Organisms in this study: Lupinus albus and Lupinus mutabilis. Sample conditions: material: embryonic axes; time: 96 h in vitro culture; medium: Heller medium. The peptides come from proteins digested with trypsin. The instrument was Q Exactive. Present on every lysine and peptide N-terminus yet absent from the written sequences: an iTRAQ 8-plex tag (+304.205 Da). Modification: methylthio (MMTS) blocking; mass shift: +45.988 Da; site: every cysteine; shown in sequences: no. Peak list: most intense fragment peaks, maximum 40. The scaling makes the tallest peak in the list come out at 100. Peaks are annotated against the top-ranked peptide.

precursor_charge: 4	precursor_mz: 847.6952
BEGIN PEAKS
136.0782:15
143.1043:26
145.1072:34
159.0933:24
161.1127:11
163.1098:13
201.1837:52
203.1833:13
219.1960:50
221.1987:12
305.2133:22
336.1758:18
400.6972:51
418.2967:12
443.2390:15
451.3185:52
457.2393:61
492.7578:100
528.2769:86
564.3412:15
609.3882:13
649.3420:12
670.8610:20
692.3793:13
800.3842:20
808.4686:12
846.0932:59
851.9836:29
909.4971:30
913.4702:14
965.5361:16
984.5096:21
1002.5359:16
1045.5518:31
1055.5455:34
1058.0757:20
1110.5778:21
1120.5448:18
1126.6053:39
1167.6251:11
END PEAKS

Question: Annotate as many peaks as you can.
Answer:
* 451.32 = y1+
* 609.39 = y3+
* 1126.61 = y7+
* 808.47 = y9++
* 851.98 = y10++
* 909.50 = y11++
* 1002.54 = y12++
* 1110.58 = y14++
* 336.18 = b3++
* 800.38 = b4+
* 400.70 = b4++
* 913.47 = b5+
* 457.24 = b5++
* 984.51 = b6+
* 492.76 = b6++
* 1055.55 = b7+
* 528.28 = b7++
* 649.34 = b9++
* 136.08 = immonium Y
* 159.09 = immonium W
* 305.21 = tag ion

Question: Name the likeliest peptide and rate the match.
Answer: HNDELAALESWDSGKPYEQSAK (confidence 99%)

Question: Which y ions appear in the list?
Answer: y1, y3, y7, y9, y10, y11, y12 and y14.

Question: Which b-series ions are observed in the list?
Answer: b3, b4, b5, b6, b7 and b9.